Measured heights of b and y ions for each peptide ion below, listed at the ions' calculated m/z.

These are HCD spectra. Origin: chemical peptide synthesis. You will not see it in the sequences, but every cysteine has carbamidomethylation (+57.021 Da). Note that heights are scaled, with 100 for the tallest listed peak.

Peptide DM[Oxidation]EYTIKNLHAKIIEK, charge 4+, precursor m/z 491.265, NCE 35
147.113		100 "y1"
251.665		5 "y4²⁺"
263.070		30 "b2"
276.155		37 "y2"
315.713		8 "y5²⁺"
351.231		19 "y6²⁺"
355.885		3 "y9³⁺"
389.239		40 "y3"
392.112		13 "b3"
398.584		13 "y10³⁺"
419.761		42 "y7²⁺"
436.278		5 "y11³⁺"
469.961		25 "y12³⁺"
476.303		10 "y8²⁺"
502.324		39 "y4"
524.315		73 "y13³⁺"
533.324		61 "y9²⁺"
555.176		3 "b4"
567.330		21 "y14³⁺"
597.372		68 "y10²⁺"
616.341		4 "y15³⁺"
630.419		24 "y5"
653.914		20 "y11²⁺"
701.456		33 "y6"
704.438		38 "y12²⁺"
785.969		6 "y13²⁺"
838.515		14 "y7"
951.599		5 "y8"
1065.641		6 "y9"

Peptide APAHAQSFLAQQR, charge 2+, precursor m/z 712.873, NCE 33
169.097		19 "b2"
175.119		60 "y1"
240.134		7 "b3"
303.178		6 "y2"
332.164		6 "b7²⁺"
377.193		48 "b4"
431.236		9 "y3"
448.230		30 "b5"
502.273		19 "y4"
576.289		13 "b6"
593.310		100 "y10²⁺"
615.357		17 "y5"
628.828		14 "y11²⁺"
663.321		4 "b7"
677.355		43 "y12²⁺"
762.426		18 "y6"
810.389		6 "b8"
849.458		49 "y7"
923.473		7 "b9"
977.516		70 "y8"
994.510		4 "b10"
1048.553		92 "y9"
1122.569		2 "b11"
1185.612		15 "y10"
1250.628		2 "b12"
1256.649		27 "y11"

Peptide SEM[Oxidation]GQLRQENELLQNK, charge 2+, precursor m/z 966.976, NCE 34
147.113		26 "y1"
217.082		22 "b2"
261.156		100 "y2"
364.117		7 "b3"
389.214		28 "y3"
502.298		36 "y4"
549.197		3 "b5"
595.267		10 "b10²⁺"
615.382		15 "y5"
659.788		40 "b11²⁺"
716.330		4 "b12²⁺"
744.425		3 "y6"
785.421		4 "y13²⁺"
818.383		11 "b7"
858.468		2 "y7"
1075.484		13 "b9"
1189.527		10 "b10"
1318.569		28 "b11"
1384.754		3 "y11"
1431.653		15 "b12"
1544.737		16 "b13"
1672.796		3 "b14"

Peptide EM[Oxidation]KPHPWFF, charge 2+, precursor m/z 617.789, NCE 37
166.086		96 "y1"
277.085		18 "b2"
313.155		100 "y2"
405.180		3 "b3"
499.234		11 "y3"
596.287		70 "y4"
639.292		30 "b5"
733.346		7 "y5"
830.398		37 "y6"
922.424		10 "b7"
958.493		20 "y7"
1069.492		4 "b8"

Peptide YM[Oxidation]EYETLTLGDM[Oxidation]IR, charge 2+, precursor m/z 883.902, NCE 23
175.119		11 "y1"
288.203		5 "y2"
311.106		59 "b2"
435.238		9 "y3"
440.149		52 "b3"
518.279		1 "y9²⁺"
550.265		14 "y4"
603.212		27 "b4"
607.287		100 "y5"
664.332		1 "y11²⁺"
720.371		46 "y6"
728.853		2 "y12²⁺"
732.255		26 "b5"
802.371		8 "y13²⁺"
821.419		86 "y7"
833.302		12 "b6"
934.503		32 "y8"
946.386		20 "b7"
1035.550		45 "y9"
1047.434		9 "b8"
1160.518		7 "b9"
1164.593		32 "y10"
1217.539		2 "b10"
1327.656		21 "y11"
1332.566		1 "b11"
1456.699		35 "y12"
1479.602		1 "b12"
1592.686		2 "b13"

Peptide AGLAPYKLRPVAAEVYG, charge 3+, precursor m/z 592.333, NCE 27
239.103		42 "y2"
242.150		15 "b3"
313.187		11 "b4"
338.171		1 "y3"
410.240		1 "b5"
485.795		1 "b9²⁺"
573.303		1 "b6"
583.856		1 "b11²⁺"
619.374		3 "b12²⁺"
654.893		8 "b13²⁺"
701.398		1 "b7"
719.414		98 "b14²⁺"
731.906		1 "y13²⁺"
767.425		1 "y14²⁺"
768.948		100 "b15²⁺"
814.482		1 "b8"
850.480		1 "b16²⁺"
970.583		1 "b9"
1437.821		2 "b14"

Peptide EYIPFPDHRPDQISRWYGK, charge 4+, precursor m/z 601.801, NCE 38
147.113		18 "y1"
204.134		3 "y2"
293.113		23 "b2"
367.198		3 "y3"
514.936		11 "y12³⁺"
553.277		6 "y4"
553.278		6 "y13³⁺"
585.629		12 "y14³⁺"
634.652		5 "y15³⁺"
703.370		4 "y11²⁺"
771.900		100 "y12²⁺"
796.410		7 "y6"
804.894		4 "b13²⁺"
829.413		10 "y13²⁺"
877.940		55 "y14²⁺"
951.474		14 "y15²⁺"
1037.553		14 "y8"
1056.542		3 "y17²⁺"
1249.632		7 "y10"

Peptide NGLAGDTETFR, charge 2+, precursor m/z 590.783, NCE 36
172.072		59 "b2"
175.119		13 "y1"
285.156		50 "b3"
322.187		4 "y2"
356.193		2 "b4"
423.235		12 "y3"
552.278		5 "y4"
653.325		48 "y5"
768.352		10 "y6"
825.374		62 "y7"
896.411		100 "y8"
1009.495		7 "y9"
1066.516		3 "y10"